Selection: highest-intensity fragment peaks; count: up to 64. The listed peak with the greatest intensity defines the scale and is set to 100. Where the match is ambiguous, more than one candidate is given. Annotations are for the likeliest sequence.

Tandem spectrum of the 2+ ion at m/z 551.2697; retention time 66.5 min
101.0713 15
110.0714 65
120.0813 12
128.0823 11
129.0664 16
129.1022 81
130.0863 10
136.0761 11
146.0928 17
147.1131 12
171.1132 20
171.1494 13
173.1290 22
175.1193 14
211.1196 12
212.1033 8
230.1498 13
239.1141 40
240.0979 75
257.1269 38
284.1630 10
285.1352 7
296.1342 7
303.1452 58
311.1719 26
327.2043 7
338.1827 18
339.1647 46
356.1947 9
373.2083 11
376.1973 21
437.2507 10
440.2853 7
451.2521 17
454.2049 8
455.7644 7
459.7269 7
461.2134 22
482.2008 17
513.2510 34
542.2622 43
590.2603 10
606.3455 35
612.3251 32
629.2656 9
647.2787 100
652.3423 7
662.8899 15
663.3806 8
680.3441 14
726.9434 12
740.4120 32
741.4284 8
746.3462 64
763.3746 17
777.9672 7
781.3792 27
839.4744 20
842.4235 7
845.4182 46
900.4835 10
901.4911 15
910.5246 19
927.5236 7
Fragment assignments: 303.1452 y2, 461.2134 y4, 590.2603 y5, 647.2787 y6, 746.3462 y7, 845.4182 y8, 257.1269 b2, 356.1947 b3, 285.1352 y2-H2O, 629.2656 y6-H2O, 239.1141 b2-H2O, 240.0979 b2-NH3, 338.1827 b3-H2O, 339.1647 b3-NH3, 437.2507 b4-H2O, 680.3441 b7-H2O, 781.3792 b8-H2O, 459.7269 b9-H2O++, 101.0713 a1, 542.2622 parent-H2O++, 296.1342 internal-GTH, 327.2043 internal-QVV, 110.0714 Imm-H, 120.0813 Imm-F
Best match: QQVVGEGTHF
Confidence: confident, 99%
Other possibilities: none found
Modifications: none; Molecular formula: C48H72N14O16; Calculated mass: 1100.5251 Da; Mass error: -0.2 ppm; Explained intensity: 53%; Backbone bonds with an ion: 6 of 9; Cleavage: one end was not made by the enzyme

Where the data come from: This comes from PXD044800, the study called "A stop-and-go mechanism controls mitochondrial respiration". The sample comes from Saccharomyces cerevisiae. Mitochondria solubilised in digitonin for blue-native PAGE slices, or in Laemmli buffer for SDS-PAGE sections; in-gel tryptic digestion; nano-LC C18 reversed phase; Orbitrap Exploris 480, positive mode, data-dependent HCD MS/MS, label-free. Conditions of this sample: material: mitochondria. The proteins underwent trypsin digestion. MS used: Orbitrap Exploris 480.